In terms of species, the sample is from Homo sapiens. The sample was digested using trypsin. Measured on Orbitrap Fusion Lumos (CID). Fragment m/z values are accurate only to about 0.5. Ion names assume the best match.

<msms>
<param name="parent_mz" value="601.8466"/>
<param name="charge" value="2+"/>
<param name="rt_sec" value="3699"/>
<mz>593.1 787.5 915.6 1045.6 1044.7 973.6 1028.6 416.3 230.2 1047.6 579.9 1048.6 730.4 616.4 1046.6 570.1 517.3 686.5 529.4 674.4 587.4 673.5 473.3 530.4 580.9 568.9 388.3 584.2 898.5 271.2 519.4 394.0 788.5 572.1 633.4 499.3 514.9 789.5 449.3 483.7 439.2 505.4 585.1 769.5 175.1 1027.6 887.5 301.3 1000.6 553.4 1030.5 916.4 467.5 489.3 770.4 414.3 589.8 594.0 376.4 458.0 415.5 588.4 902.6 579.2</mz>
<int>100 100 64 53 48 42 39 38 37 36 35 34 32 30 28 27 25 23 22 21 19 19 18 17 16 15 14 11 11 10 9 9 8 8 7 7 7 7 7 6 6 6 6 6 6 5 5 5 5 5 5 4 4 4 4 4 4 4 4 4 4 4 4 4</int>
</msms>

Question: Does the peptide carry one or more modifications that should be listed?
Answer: The answer is yes: a TMT 6/10/11-plex tag on the N-terminus.

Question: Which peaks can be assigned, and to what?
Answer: 593.1: prec-H2O++, 787.5: y7, 915.6: b6, 1028.6: b7, 416.3: y3 or b1, 730.4: b4, 616.4: b3, 517.3: b2, 686.5: y6, 587.4: y5, 473.3: y4, 388.3: a1, 898.5: b6-NH3, 271.2: y2-NH3, 788.5: y7 iso1, 499.3: b2-H2O, 175.1: y1, 887.5: a6, 1000.6: a7, 916.4: b6 iso1, 489.3: a2

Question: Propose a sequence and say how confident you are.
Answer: [TMT6plex]-WTVNGQLR (0.99)

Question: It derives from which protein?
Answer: Histone-lysine N-methyltransferase SETD2 (SETD2, Q9BYW2), residues 1640 to 1647.

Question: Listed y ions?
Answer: y1, y4, y5, y6 and y7.